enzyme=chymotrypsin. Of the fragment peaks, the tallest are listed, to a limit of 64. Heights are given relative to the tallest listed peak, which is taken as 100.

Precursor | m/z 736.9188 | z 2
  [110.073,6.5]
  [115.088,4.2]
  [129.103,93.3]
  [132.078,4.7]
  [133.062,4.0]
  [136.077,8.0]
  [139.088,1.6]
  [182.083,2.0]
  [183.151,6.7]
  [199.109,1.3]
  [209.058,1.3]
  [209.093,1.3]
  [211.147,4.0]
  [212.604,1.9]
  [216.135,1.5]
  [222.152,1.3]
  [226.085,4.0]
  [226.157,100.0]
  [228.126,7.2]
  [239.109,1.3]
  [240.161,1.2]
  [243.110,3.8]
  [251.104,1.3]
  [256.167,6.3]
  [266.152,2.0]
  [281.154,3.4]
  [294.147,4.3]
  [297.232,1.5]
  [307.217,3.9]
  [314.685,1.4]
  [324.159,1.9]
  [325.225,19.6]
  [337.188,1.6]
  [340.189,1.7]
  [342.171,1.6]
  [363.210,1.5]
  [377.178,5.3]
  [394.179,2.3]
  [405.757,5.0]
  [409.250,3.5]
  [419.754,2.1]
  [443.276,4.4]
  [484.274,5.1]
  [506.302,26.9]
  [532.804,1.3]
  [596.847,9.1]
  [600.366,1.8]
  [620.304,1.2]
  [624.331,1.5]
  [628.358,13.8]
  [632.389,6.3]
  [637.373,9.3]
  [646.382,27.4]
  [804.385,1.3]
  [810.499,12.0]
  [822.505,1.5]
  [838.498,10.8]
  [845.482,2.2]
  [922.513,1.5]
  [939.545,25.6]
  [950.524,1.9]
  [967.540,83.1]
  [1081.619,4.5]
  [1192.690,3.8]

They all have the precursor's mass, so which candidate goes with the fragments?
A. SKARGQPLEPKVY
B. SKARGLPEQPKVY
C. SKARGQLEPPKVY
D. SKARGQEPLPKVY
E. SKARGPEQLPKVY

Answer A: SKARGQPLEPKVY. Totals of matched b and y ions: 18 for A, 12 for B, 15 for C, 15 for D and 12 for E.

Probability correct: 99%
Matched peaks:
m/z 182.083: y1
m/z 281.154: y2
m/z 409.250: y3
m/z 506.302: y4
m/z 845.482: y7
m/z 216.135: b2
m/z 443.276: b4
m/z 628.358: b6
m/z 314.685: b6++
m/z 363.210: b7++
m/z 838.498: b8
m/z 419.754: b8++
m/z 967.540: b9
m/z 484.274: b9++
m/z 532.804: b10++
m/z 1192.690: b11
m/z 596.847: b11++
m/z 646.382: b12++
m/z 199.109: b2-NH3
m/z 950.524: b9-NH3
m/z 637.373: b12-H2O++
m/z 600.366: a6
m/z 810.499: a8
m/z 939.545: a9
m/z 325.225: internal PKV
m/z 340.189: internal PLE
m/z 136.077: Imm-Y